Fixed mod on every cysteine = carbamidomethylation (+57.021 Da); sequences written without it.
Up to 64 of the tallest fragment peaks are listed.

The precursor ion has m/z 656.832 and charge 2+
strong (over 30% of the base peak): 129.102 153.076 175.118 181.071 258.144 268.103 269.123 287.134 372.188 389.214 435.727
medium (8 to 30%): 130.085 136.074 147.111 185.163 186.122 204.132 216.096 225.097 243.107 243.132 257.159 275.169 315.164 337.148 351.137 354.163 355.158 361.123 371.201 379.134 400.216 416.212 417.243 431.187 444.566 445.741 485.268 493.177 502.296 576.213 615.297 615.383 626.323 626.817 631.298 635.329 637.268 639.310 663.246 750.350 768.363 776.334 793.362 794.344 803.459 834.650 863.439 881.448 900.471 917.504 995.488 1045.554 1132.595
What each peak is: 147.11 y1, 275.17 y2, 389.21 y3, 502.30 y4, 615.38 y5, 803.46 y7, 917.50 y8, 1045.55 y9, 1132.60 y10, 181.07 b1, 268.10 b2, 129.10 y1-H2O, 130.09 y1-NH3, 257.16 y2-H2O, 258.14 y2-NH3, 371.20 y3-H2O, 372.19 y3-NH3, 485.27 y4-NH3, 900.47 y8-NH3, 379.13 b3-NH3, 493.18 b4-NH3, 793.36 b7-H2O, 794.34 b7-NH3, 153.08 a1, 416.21 NTSL internal, 431.19 SQNT internal
Rank 1: (+43.01)-HSQNTSLINQK
Match confidence: high, 99%
Modifications: carbamylation on the N-terminus
Explained intensity: 46%
Backbone bonds with an ion: 9 of 10
Observed mass: 1311.649 Da
Residues the ladder does not order: T5-S6

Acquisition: Sample source (organism): Homo sapiens. Recorded for this sample: clinical group: histologically normal; time: adult; material: heart; extract: basic reversed-phase peptide fractionation; method: basic reversed-phase fractionation, LTQ Orbitrap Elite; fraction: 23. The method of fragmentation was HCD.